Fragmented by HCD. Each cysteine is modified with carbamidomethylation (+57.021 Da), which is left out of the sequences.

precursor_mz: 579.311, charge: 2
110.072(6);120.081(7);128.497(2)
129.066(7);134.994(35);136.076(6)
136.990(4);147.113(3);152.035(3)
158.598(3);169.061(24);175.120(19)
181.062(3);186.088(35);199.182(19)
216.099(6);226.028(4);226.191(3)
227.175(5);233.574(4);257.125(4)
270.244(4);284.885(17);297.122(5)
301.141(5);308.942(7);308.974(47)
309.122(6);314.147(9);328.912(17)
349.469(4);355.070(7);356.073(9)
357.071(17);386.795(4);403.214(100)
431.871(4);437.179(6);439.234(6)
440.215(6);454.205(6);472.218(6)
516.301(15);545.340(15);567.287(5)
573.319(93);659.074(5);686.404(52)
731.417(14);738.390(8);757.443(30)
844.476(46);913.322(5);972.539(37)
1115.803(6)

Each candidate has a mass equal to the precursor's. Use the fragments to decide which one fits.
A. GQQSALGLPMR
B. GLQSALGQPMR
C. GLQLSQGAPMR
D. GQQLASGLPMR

GQQSALGLPMR, listed as A. Matching the b and y ions to the spectrum gives 11 for A, 2 for B, 2 for C and 8 for D.

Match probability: 0.99
Annotated peaks:
403.214	y3
573.319	y5
686.404	y6
844.476	y8
972.539	y9
186.088	b2
757.443	y7
169.061	b2-17
175.120	y1
516.301	y4
314.147	b3
738.390	b8-17
216.099	internal-QS
472.218	b5
454.205	b5-18
297.122	b3-17
567.287	b6-18
257.125	internal-QQ